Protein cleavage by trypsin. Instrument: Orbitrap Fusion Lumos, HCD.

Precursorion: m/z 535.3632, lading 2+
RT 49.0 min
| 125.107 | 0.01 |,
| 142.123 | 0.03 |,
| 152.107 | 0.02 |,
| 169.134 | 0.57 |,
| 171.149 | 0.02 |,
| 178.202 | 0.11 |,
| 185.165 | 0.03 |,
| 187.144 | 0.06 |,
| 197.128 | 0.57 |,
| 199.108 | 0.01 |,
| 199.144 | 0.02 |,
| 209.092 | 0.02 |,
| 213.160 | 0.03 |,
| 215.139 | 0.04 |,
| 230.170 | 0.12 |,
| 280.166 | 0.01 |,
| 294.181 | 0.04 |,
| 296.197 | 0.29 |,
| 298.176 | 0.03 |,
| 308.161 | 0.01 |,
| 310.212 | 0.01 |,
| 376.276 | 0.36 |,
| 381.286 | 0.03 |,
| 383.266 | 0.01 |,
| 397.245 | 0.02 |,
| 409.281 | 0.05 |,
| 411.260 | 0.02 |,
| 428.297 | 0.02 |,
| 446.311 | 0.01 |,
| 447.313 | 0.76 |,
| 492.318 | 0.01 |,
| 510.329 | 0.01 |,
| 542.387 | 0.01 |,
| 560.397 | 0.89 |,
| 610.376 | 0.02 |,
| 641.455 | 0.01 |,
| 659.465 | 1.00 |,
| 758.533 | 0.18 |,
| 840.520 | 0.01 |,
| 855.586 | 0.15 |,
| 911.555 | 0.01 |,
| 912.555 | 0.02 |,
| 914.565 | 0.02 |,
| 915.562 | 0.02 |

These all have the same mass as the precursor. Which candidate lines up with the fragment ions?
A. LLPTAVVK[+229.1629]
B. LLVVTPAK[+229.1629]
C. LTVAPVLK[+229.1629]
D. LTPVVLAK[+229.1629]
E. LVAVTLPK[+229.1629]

Final answer: D, LTPVVLAK[+229.1629].

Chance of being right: 99%
Annotation: 376.28 y1; 447.31 y2; 560.40 y3; 659.47 y4; 758.53 y5; 855.59 y6; 428.30 y6^2+; 215.14 b2; 411.26 b4; 510.33 b5; 542.39 y3-H2O; 641.46 y4-H2O; 197.13 b2-H2O; 294.18 b3-H2O; 492.32 b5-H2O; 187.14 a2; 383.27 a4; 171.15 internal-VV-CO; 185.17 internal-VL-CO; 199.11 internal-TP; 199.14 internal-VV; 213.16 internal-VL; 280.17 internal-TPV-H2O; 296.20 internal-PVV; 298.18 internal-TPV; 397.25 internal-TPVV; 409.28 internal-PVVL; 230.17 cleaved tag